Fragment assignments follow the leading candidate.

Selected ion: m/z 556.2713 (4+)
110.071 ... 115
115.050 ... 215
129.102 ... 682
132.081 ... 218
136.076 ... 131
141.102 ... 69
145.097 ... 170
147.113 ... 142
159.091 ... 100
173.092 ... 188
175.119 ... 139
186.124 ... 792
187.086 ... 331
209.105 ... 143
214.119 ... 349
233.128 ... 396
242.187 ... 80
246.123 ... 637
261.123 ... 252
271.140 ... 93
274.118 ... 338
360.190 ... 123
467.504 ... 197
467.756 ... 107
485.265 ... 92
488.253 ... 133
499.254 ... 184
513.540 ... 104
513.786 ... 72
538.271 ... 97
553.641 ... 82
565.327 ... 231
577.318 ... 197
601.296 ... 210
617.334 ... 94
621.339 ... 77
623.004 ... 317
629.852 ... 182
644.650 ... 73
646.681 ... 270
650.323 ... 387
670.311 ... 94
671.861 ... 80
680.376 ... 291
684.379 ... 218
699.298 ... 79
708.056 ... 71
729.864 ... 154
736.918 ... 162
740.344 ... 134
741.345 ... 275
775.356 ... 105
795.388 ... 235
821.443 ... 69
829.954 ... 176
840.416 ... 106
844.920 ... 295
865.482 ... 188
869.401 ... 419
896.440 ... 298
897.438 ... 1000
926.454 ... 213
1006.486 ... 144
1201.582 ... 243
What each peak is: 129.102 is y(1)-H2O, 136.076 is immonium Y, 147.113 is y(1), 159.091 is immonium W, 246.123 is a(2), 274.118 is b(2), 360.190 is internal PYV, 488.253 is internal VMKE, 601.296 is y(10)++, 650.323 is y(16)+++, 729.864 is y(12)++, 775.356 is y(6), 795.388 is y(13)++, 844.920 is y(14)++, 926.454 is y(15)++, 1201.582 is y(10)
Rank 1: SWPYVMKEPSNKNYTSYK
Estimated probability: 0.90
Lower-ranked matches: none found
Modifications: none
Error: +2.1 ppm
Explained intensity: 30%
Bonds covered: 8 of 17
Measured neutral mass: 2221.056 Da
Order not shown by the fragments: S1-W2, K7-E8, P9-K12, N13-Y17

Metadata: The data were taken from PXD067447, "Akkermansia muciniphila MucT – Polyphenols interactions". Taxonomy: Akkermansia muciniphila ATCC BAA-835. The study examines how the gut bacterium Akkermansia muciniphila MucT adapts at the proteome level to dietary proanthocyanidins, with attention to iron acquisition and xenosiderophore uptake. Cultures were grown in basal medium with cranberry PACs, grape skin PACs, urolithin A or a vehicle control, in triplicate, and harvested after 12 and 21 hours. Recorded for this sample: strain: MucT (ATCC BAA-835); material: cells; medium: basal medium; treatment: vehicle control; time: 21 h. Cleavage enzyme: trypsin. Which instrument and fragmentation? Orbitrap Exploris 480 and HCD.